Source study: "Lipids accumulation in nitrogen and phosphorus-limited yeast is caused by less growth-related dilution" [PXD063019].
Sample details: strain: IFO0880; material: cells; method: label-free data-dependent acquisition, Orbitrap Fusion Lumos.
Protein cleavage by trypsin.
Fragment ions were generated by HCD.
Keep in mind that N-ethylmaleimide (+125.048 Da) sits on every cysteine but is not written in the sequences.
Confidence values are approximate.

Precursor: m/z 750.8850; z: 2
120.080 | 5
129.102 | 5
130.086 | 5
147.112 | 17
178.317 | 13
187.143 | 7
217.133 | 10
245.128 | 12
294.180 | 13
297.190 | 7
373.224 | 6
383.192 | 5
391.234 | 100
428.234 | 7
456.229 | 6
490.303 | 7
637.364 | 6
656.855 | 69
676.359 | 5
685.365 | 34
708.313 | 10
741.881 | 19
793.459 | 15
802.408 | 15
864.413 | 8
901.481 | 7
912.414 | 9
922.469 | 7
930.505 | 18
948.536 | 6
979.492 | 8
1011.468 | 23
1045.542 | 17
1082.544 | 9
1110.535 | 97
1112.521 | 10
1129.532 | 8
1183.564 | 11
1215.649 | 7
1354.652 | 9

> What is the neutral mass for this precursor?
Neutral mass = 2 × (m/z − 1.00728) = 1499.755 Da.

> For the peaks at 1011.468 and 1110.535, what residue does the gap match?
Gap of 99.067 observed, consistent with residue mass 99.068 for valine (V).

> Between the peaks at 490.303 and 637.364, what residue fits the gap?
The interval measures 147.061 and matches phenylalanine (F), residue mass 147.068.

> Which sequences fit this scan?
MGPGLDHGVFVPFK
Confidence: 99%

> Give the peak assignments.
ion	m/z
y(3)	391.234
b(11)	1110.535
y(12)++	656.855
y(13)++	685.365
b(10)	1011.468
parent-H2O++	741.881
y(1)	147.112
y(9)	1045.542
y(7)	793.459
y(2)	294.180
internal PF	245.128
internal PF-CO	217.133
b(7)	708.313
a(11)	1082.544
b(13)	1354.652
y(11)	1215.649
y(4)	490.303
a(5)	428.234
b(5)	456.229
y(5)	637.364
y(3)-H2O	373.224
Imm-F	120.080
y(1)-H2O	129.102
internal PGLD	383.192
y(13)-H2O++	676.359
y(1)-NH3	130.086

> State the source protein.
RHTO0S10e01948g1_1 (RHTO0S_10e01948g, A0A061BAE5, Rhodotorula toruloides), residues 221 to 234; it is shared, with other genes numbering 2.

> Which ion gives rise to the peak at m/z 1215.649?
The ion y(11) accounts for m/z 1215.649: the last 11 residues (GLDHGVFVPFK), charge 1+.

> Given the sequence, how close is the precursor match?
From the calculated m/z, 750.8870, an error of -2.7 ppm follows.

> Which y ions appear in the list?
y1, y2, y3, y4, y5, y7, y9, y11, y12 and y13.